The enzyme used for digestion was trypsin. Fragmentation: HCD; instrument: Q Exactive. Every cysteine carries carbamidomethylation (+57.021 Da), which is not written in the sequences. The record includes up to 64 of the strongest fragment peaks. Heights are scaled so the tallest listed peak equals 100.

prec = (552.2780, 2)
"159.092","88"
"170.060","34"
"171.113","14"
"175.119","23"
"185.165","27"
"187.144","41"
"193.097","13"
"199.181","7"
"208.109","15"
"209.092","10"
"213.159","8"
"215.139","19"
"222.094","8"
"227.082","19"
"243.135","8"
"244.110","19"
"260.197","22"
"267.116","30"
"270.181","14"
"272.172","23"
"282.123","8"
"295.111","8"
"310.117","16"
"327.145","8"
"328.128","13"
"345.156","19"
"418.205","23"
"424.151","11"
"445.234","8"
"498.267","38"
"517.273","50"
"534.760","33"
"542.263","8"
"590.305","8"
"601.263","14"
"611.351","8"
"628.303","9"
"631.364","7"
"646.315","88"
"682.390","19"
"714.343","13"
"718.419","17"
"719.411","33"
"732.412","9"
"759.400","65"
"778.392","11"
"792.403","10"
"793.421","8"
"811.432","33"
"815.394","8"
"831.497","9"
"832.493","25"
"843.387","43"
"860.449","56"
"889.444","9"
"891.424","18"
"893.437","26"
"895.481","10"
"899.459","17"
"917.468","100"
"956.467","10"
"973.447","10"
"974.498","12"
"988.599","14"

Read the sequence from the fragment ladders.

A precursor at m/z 552.2780 with charge 2+ means a neutral mass of 1102.541 Da.

y-ion series, C-terminus onward, starting at 19.018 (water plus a proton):
y1 175.119: +156.101 = R
y3 418.205: +243.086 = a gap that may be D + Q, or E + N, or G + W (this step gives no order)
y4 517.273: +99.068 = V
y5 646.315: +129.042 = E
y6 759.400: +113.085 = L/I
y7 860.449: +101.049 = T
y8 917.468: +57.019 = G
MH+ exceeds the last y ion by 186.08, corresponding to W

b ladder from the N-terminus, baseline proton = 1.007:
b2 244.110: +243.103 = a gap that may be D + K, or D + Q, or E + N, or G + W (this step gives no order)
b3 345.156: +101.046 = T

Reading, N- to C-terminus: WGTLEV<gap 243.086>R (unresolved stretches are given as masses). L stands for leucine or isoleucine, which have the same mass.

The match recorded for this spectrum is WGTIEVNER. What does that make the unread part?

243.086 Da is NE, whose residues add up to 243.086.
Peptide mass: 1102.541 Da (calculated).

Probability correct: 99%
Annotation: {"y8": 917.468, "y5": 646.315, "imm(W)": 159.092, "y6": 759.400, "y7": 860.449, "y4": 517.273, "TI-CO internal": 187.144, "y1": 175.119, "y3": 418.205, "TI internal": 215.139, "b3": 345.156, "b2": 244.110, "y8-H2O": 899.459, "y5-H2O": 628.303, "IE internal": 243.135, "b3-H2O": 327.145}
Apparently also in the isolation window: MYEAIPEPR (2+), giving y2 272.172, b2 295.111, b3 424.151, y4 498.267, y5 611.351, y6 682.390, y7 811.432, y8 974.498